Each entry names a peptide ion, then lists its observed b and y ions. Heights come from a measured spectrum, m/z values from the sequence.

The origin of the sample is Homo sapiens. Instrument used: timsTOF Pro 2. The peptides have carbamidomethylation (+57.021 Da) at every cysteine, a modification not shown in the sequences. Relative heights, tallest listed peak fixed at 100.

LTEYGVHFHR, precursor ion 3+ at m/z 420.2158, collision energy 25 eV
```
298.656;60 = y4++
312.178;66 = y2
348.190;62 = y5++
376.701;100 = y6++
458.233;62 = y7++
459.246;79 = y3
522.754;72 = y8++
564.266;80 = b5
573.278;95 = y9++
596.305;78 = y4
695.374;29 = y5
752.395;65 = y6
915.458;48 = y7
```

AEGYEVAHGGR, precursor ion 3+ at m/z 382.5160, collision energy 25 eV
```
213.614;29 = y4++
232.140;24 = y2
249.133;42 = y5++
289.162;44 = y3
298.667;16 = y6++
363.188;81 = y7++
421.172;6 = b4
426.221;35 = y4
429.193;5 = b8++
444.720;28 = y8++
473.230;26 = y9++
497.258;100 = y5
550.214;30 = b5
596.326;79 = y6
725.369;49 = y7
888.432;12 = y8
```

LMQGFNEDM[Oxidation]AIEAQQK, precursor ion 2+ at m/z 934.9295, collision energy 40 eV
```
275.171;41 = y2
373.190;94 = b3
403.230;48 = y3
430.212;21 = b4
474.267;100 = y4
577.280;70 = b5
603.310;69 = y5
691.323;38 = b6
716.394;49 = y6
787.431;55 = y7
820.366;13 = b7
934.466;21 = y8
935.393;22 = b8
1049.493;12 = y9
1082.428;22 = b9
1292.579;12 = y11
1395.592;12 = b12
1439.647;29 = y12
```

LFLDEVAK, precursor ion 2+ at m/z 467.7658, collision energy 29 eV
```
218.150;10 = y2
261.160;21 = b2
317.218;12 = y3
446.261;8 = y4
489.271;11 = b4
561.288;73 = y5
618.313;14 = b5
674.372;100 = y6
788.419;4 = b7
821.440;38 = y7
```

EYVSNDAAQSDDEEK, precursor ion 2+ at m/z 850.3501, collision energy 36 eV
```
276.155;36 = y2
293.113;27 = b2
392.182;56 = b3
479.214;28 = b4
520.225;68 = y4
708.284;15 = b6
722.284;36 = y6
850.342;100 = y7
850.358;83 = b8
921.380;13 = y8
992.417;16 = y9
1107.444;33 = y10
1221.487;28 = y11
1308.519;33 = y12
```

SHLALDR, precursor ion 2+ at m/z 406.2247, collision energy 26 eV
```
225.098;60 = b2
290.146;6 = y2
338.182;14 = b3
403.230;14 = y3
409.219;11 = b4
474.267;68 = y4
522.303;6 = b5
587.351;100 = y5
637.330;7 = b6
724.410;9 = y6
```